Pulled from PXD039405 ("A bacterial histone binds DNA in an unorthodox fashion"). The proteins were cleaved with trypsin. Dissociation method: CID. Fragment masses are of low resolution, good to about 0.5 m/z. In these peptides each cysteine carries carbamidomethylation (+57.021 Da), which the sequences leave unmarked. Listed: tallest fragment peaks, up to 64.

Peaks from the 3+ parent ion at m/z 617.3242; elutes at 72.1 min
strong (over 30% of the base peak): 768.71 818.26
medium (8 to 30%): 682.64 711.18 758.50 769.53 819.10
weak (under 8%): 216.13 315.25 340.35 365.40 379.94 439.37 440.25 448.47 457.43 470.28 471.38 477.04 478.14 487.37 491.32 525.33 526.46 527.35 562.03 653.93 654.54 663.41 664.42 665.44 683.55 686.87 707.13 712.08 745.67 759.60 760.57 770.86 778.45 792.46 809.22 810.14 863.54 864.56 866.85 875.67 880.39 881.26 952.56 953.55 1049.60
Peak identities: y8 = 758.50, y10 = 952.56, y10 2+ = 477.04, y14 2+ = 653.93, y15 2+ = 682.64, y16 2+ = 711.18, y17 2+ = 768.71, y18 2+ = 818.26, b2 = 216.13, y18-H2O 2+ = 809.22, b16-H2O 2+ = 707.13, y10 isotope = 953.55
Proposed sequence: TNVN[+0.9840]GGAIAVGHPLGASGTR, 90%
Modifications: deamidation on N4
Formula: C77H128N26O27
Calculated mass: 1848.9442 Da
Share of listed intensity explained: 66%
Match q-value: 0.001
Measured neutral mass: 1848.951 Da